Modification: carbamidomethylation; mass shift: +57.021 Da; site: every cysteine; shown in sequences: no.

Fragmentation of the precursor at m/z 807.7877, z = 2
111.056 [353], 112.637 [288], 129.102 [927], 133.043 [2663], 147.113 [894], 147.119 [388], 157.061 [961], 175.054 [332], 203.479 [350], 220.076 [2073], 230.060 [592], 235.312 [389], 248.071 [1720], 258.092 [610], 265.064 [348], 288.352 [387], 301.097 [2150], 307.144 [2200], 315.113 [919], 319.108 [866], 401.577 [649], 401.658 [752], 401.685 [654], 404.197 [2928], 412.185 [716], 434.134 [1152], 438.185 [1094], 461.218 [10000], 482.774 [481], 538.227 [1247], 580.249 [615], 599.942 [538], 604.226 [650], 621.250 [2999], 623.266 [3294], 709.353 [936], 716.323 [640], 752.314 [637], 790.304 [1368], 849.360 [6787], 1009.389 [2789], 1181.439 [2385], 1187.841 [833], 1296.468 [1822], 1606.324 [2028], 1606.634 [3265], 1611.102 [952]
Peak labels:
* 147.11 = y1 +K
* 307.14 = y2 +C
* 438.19 = y3 +M
* 623.27 = y5 +GQ
* 752.31 = y6 +E
* 849.36 = y7 +P
* 1009.39 = y8 +C
* 1181.44 = y10 +GD
* 1296.47 = y11 +D
* 248.07 = b2 +CS
* 319.11 = b3 +A
* 434.13 = b4 +D
* 129.10 = y1-H2O
* 230.06 = b2-H2O
* 301.10 = b3-H2O
* 133.04 = a1
* 220.08 = a2
* 258.09 = internal CP
* 412.19 = internal PEGQ
Call: CSADGDCPEGQMCK
ID confidence: 0.99
Elemental formula: C59H95N19O26S4
Bond coverage: 10 of 13
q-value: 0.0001
Order taken from the database: C1-S2, G5-D6, G10-Q11

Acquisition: Organism of origin: Schistosoma mansoni. Recorded for this sample: material: esophageal fragment; time: adult, 45 days after mouse infection. Digestion of the proteins employed trypsin.